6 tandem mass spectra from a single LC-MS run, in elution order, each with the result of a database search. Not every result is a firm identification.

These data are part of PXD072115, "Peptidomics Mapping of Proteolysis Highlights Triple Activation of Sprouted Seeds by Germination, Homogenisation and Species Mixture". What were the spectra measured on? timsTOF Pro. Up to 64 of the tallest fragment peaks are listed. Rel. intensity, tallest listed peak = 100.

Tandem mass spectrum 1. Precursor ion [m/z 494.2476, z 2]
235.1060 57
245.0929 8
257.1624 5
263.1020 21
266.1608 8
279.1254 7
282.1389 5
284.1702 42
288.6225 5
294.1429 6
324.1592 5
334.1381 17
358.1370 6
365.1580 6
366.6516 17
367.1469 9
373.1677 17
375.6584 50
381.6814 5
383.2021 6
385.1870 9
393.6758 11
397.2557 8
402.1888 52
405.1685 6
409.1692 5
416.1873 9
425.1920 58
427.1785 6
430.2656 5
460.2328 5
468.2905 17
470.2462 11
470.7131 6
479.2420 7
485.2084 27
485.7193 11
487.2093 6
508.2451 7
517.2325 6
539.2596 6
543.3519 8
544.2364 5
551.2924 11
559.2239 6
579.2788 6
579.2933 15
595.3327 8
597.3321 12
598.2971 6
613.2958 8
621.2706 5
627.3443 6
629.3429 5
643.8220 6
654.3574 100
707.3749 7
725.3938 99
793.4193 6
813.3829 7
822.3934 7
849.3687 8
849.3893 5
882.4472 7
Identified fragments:
  284.1702 y2 +HK
  397.2557 y3 +I
  468.2905 y4 +A
  597.3321 y5 +E
  654.3574 y6 +G
  725.3938 y7 +A
  263.1020 b2 +DF
  334.1381 b3 +A
  266.1608 y2-H2O
  707.3749 y7-H2O
  245.0929 b2-H2O
  235.1060 a2
Putative peptide: DFAGEAIHK (confidence 0.99)

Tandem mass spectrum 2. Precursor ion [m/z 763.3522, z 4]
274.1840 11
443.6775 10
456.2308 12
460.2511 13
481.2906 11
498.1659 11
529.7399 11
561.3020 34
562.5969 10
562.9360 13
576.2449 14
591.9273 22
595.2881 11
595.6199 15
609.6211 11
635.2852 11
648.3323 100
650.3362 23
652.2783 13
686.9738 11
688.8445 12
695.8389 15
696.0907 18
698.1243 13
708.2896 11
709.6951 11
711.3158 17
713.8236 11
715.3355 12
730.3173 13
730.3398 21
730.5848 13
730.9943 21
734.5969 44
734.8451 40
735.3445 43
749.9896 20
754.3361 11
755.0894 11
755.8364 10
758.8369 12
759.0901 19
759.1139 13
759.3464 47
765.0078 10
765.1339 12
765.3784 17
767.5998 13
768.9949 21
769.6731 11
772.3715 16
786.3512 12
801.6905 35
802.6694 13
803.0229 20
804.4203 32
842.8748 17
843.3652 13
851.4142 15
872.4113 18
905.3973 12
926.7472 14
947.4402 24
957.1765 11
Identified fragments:
  274.1840 y2 +VR
  460.2511 y4 +GE
  561.3020 y5 +T
  648.3323 y6 +S
  804.4203 y8 +GV
  842.8748 y15^2
  595.2881 y16^3 +V
  734.5969 y27^4
  711.3158 b19^3
  801.6905 b22^3 +DGV
  576.2449 b11-NH3^2
  758.8369 p-H2O^4
  759.0901 p-NH3^4
  595.6199 y16^3 M+1
  734.8451 y27^4 M+1
  759.3464 p-NH3^4 M+1
Putative peptide: DPADNSHTTTQVVHVYDHNDGVSTGEVR (confidence 0.90)

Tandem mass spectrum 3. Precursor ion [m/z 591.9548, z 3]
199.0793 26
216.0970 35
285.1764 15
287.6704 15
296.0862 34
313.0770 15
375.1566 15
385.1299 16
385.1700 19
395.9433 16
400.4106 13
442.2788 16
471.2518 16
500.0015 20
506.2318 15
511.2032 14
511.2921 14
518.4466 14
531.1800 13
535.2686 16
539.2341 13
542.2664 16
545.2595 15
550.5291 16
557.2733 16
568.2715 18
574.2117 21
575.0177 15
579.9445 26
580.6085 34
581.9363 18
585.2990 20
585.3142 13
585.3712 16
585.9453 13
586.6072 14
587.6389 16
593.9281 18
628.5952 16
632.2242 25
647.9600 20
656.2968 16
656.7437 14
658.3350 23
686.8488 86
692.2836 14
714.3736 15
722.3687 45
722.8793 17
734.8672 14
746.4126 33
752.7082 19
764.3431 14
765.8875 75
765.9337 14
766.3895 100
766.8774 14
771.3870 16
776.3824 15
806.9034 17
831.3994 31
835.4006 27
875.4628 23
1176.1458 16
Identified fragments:
  287.6704 y5^2
  746.4126 y7 +TA
  875.4628 y8 +E
  535.2686 y10^2 +GH
  658.3350 y12^2 +FV
  686.8488 y13^2 +G
  722.3687 y14^2 +A
  765.8875 y15^2 +S
  385.1299 b4-NH3
  216.0970 a2
  585.9453 p-H2O^3
  766.3895 y15^2 M+1
Putative peptide: NESAGFVGHETATNIAR (confidence 0.99)

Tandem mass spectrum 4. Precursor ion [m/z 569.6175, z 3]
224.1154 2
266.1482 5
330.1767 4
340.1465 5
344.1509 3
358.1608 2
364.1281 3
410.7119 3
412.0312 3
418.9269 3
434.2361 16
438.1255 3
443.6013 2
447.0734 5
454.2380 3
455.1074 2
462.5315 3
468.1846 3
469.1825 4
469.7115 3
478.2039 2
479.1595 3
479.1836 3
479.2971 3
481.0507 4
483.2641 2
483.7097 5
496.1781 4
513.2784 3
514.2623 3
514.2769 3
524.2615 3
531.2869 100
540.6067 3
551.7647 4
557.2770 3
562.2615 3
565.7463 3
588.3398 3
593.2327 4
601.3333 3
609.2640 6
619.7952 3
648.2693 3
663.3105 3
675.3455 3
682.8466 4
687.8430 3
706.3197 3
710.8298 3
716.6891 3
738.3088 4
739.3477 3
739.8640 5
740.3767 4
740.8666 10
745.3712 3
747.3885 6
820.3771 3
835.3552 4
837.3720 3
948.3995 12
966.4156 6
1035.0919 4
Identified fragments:
  434.2361 y4
  531.2869 y5 +P
  266.1482 y5^2
  675.3455 y12^2
  739.8640 y13^2 +E
  358.1608 b3 +EVE
  837.3720 b7
  966.4156 b8 +E
  483.7097 b8^2
  330.1767 y3-NH3
  513.2784 y5-H2O
  514.2623 y5-NH3
  340.1465 b3-H2O
  948.3995 b8-H2O
  496.1781 internal NHDE
Putative peptide: EVELNHDEPLPSATR (confidence 0.90)

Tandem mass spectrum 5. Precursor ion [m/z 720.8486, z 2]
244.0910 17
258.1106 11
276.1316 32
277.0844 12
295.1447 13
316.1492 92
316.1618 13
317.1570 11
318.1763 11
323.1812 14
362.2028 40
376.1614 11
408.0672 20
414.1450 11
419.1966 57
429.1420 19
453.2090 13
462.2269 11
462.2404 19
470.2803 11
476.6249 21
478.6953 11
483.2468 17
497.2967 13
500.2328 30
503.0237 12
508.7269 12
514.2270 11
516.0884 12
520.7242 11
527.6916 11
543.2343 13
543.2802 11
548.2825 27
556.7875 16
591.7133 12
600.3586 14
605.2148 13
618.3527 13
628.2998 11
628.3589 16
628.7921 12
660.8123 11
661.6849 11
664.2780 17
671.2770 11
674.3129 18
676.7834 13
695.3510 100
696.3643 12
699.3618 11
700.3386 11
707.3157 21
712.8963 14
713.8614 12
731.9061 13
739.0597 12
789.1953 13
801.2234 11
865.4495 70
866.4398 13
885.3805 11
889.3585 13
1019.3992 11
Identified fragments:
  362.2028 y4
  548.2825 y5 +W
  695.3510 y6 +F
  865.4495 y8 +GL
  316.1492 b3 +SVE
Putative peptide: SVEMEGLFWGASK (confidence 0.90)

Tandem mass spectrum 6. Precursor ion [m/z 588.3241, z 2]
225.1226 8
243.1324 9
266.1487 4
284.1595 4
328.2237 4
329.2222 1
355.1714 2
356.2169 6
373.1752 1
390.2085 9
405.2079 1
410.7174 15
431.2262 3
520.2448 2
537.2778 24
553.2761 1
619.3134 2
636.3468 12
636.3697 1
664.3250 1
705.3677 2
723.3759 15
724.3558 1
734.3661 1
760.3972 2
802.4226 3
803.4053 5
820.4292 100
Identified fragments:
  390.2085 y4
  537.2778 y5 +F
  636.3468 y6 +V
  723.3759 y7 +S
  820.4292 y8 +P
  410.7174 y8^2
  243.1324 b2 +[Acetyl]-SL
  356.2169 b3 +I
  520.2448 y5-NH3
  619.3134 y6-NH3
  705.3677 y7-H2O
  802.4226 y8-H2O
  803.4053 y8-NH3
  225.1226 b2-H2O
  328.2237 a3
  266.1487 internal PSV-H2O
  284.1595 internal PSV
  431.2262 internal PSVF
Putative peptide: [Acetyl]-SLIPSVFGTGR (confidence 0.50); [Acetyl]-SIIPSVFGTGR (confidence 0.50)